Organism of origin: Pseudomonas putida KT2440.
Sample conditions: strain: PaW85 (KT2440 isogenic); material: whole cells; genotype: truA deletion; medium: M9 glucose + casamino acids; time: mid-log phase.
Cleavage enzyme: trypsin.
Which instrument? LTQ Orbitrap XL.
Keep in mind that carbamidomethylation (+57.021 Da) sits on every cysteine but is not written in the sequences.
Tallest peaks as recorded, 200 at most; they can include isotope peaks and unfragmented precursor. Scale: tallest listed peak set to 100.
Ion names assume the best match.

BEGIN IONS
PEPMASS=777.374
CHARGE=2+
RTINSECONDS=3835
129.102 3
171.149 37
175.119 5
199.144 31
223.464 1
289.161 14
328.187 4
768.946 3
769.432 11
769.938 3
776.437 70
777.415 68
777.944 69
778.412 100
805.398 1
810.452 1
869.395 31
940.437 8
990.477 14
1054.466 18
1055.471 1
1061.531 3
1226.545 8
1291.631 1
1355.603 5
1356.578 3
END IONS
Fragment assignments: 171.149 (a_2); 175.119 (y_1); 199.144 (b_2); 289.161 (y_2); 328.187 (b_3); 805.398 (y_7-CH4SO); 869.395 (y_7); 940.437 (y_8); 990.477 (y_9-CH4SO); 1054.466 (y_9); 1055.471 (y_9 iso1); 1355.603 (y_12)
Sequence: VVETANAGNM(ox)YVNR - confident
Modifications: oxidation on M10
Share of listed intensity explained: 33%
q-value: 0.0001
Protein match: Bifunctional protein PutA (putA, Q88D80)
Species: Pseudomonas putida
Observed mass: 1552.733 Da
Order not fixed by the main ion series: T4-A5, G8-V12